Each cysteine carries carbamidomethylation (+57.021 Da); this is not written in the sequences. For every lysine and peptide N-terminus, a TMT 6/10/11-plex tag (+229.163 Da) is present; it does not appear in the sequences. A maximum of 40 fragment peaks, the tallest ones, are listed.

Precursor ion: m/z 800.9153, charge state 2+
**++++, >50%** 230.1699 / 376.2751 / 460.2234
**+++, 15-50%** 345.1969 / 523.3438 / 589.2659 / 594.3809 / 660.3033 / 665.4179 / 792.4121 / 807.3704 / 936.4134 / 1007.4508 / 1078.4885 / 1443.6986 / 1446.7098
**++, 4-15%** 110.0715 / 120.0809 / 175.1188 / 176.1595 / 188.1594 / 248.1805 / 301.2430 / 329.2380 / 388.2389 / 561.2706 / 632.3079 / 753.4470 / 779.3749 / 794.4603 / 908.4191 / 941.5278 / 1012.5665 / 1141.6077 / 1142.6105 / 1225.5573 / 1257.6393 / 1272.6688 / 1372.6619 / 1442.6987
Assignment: DDEAFEAAFK 0.99
Mods: only the fixed ones; Elemental formula: C67[13C]8H111N13[15N]2O23; Calculated mass: 1599.8186 Da; Bond coverage: 9 of 9; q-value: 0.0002; From protein: Oligopeptidase F (SAV1000, A0A0H3JQU5); Residues: 27-36; Organism: Staphylococcus aureus; Order taken from the database: none
Matched peaks: 376.2751 -> y1, 523.3438 -> y2, 594.3809 -> y3, 665.4179 -> y4, 794.4603 -> y5, 941.5278 -> y6, 1012.5665 -> y7, 1141.6077 -> y8, 345.1969 -> b1, 460.2234 -> b2, 589.2659 -> b3, 660.3033 -> b4, 807.3704 -> b5, 936.4134 -> b6, 1007.4508 -> b7, 1078.4885 -> b8, 1225.5573 -> b9, 561.2706 -> a3, 632.3079 -> a4, 779.3749 -> a5, 908.4191 -> a6, 120.0809 -> Imm-F, 230.1699 -> tag ion

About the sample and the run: The origin of the sample is Staphylococcus aureus. Sample details: tmt mix: ticagrelor doses and temperatures (2D thermal proteome profiling). The protease used was trypsin. Spectra from Q Exactive.